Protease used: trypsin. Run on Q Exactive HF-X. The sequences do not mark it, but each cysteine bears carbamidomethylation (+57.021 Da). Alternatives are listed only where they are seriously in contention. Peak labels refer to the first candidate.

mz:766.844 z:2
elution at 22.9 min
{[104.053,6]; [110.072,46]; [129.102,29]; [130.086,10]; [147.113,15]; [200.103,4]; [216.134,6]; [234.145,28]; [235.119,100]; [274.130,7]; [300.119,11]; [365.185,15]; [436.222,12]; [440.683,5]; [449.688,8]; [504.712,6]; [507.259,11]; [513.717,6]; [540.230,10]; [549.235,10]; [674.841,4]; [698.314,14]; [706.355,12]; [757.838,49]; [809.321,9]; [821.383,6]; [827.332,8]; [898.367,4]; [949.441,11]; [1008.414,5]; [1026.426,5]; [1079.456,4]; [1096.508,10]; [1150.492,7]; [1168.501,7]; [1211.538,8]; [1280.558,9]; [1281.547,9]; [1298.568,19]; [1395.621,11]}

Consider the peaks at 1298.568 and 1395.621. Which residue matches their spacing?
Observed difference: 97.053. Matching residue: proline (P). Residue mass: 97.053.

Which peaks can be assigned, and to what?
y1 (147.113), y2 (234.145), y3 (365.185), y4 (436.222), y5 (507.259), y7 (706.355), y8 (821.383), y10 (949.441), y11 (1096.508), y12 (1211.538), y13 (1298.568), y14 (1395.621), y14++ (698.314), b2 (235.119), b8 (827.332), b9 (898.367), b9++ (449.688), b10 (1026.426), b10++ (513.717), b11++ (549.235), b12 (1168.501), y1-H2O (129.102), y1-NH3 (130.086), y2-H2O (216.134), y13-H2O (1280.558), b8-H2O (809.321), b9-H2O++ (440.683), b10-H2O (1008.414), b10-H2O++ (504.712), b11-H2O (1079.456), b11-H2O++ (540.230), b12-H2O (1150.492), p-H2O++ (757.838), int AQ (200.103), int PSD (300.119), M immonium (104.053), H immonium (110.072)

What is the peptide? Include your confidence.
HPSDFGADAQAAMSK (confidence 99%)

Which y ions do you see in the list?
y1, y2, y3, y4, y5, y7, y8, y10, y11, y12, y13 and y14.

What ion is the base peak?
m/z 235.119 corresponds to b2, i.e. the first 2 residues (HP), charge 1+.

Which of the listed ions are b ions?
b2, b8, b9, b10, b11 and b12.